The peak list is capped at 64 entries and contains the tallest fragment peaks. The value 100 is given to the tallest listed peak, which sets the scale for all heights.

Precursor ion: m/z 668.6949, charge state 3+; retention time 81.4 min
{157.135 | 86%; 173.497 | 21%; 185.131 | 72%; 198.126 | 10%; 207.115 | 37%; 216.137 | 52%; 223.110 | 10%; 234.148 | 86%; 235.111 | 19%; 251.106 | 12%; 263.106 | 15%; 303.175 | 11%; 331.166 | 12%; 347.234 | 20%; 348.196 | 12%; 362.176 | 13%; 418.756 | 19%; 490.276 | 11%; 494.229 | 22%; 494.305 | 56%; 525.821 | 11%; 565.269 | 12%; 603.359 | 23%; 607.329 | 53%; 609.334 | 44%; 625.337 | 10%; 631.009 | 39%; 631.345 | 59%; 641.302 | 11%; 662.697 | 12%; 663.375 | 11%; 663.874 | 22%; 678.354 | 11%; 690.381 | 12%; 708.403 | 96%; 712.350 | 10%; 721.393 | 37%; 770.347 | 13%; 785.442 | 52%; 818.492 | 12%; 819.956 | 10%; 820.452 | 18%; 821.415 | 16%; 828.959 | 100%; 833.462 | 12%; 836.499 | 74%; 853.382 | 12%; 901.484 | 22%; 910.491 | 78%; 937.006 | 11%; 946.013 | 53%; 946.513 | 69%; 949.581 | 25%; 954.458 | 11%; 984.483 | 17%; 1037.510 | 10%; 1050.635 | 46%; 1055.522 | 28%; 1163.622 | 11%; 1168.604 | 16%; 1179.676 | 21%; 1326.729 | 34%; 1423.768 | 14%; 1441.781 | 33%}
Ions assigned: 234.148 y(2)+; 347.234 y(3)+; 494.305 y(4)+; 609.334 y(5)+; 708.403 y(6)+; 836.499 y(7)+; 418.756 y(7)++; 949.581 y(8)+; 1050.635 y(9)+; 525.821 y(9)++; 1179.676 y(10)+; 663.874 y(11)++; 1441.781 y(12)+; 721.393 y(12)++; 785.442 y(13)++; 828.959 y(14)++; 910.491 y(15)++; 607.329 y(15)+++; 946.013 y(16)++; 631.009 y(16)+++; 185.131 b(2)+; 348.196 b(3)+; 678.354 b(6)+; 1055.522 b(9)+; 1168.604 b(10)+; 216.137 y(2)-H2O+; 818.492 y(7)-H2O+; 1423.768 y(12)-H2O+; 819.956 y(14)-H2O++; 820.452 y(14)-NH3++; 901.484 y(15)-H2O++; 937.006 y(16)-H2O++; 331.166 b(6)-NH3++; 1037.510 b(9)-H2O+; 157.135 a(2)+; 662.697 parent-H2O+++; 207.115 internal AY-CO; 223.110 internal YS-CO; 235.111 internal AY; 251.106 internal YS; 263.106 internal DF; 362.176 internal VDF; 490.276 internal KVDF; 494.229 internal YSKD; 631.345 y(16)+++ M+1; 946.513 y(16)++ M+1
Peptide: IAYSKDFETLKVDFLSK
ID confidence: 0.99
Precursor error: +0.7 ppm
Explained intensity: 86%
Cleavages seen: 15 of 16
Species: Schistosoma japonicum
Neutral mass: 2003.063 Da
Order not fixed by the main ion series: S16-K17

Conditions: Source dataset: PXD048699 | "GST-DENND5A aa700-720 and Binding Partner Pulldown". The specimen is from Rattus norvegicus. Affinity pull-down from embryonic rat brain lysate using a GST-fusion of a DENND5A fragment (amino acids 700-720) to identify its binding partners, such as MUPP1 and PALS1. Enzyme used for proteolysis: trypsin. Measurements were performed with Orbitrap Fusion as the instrument.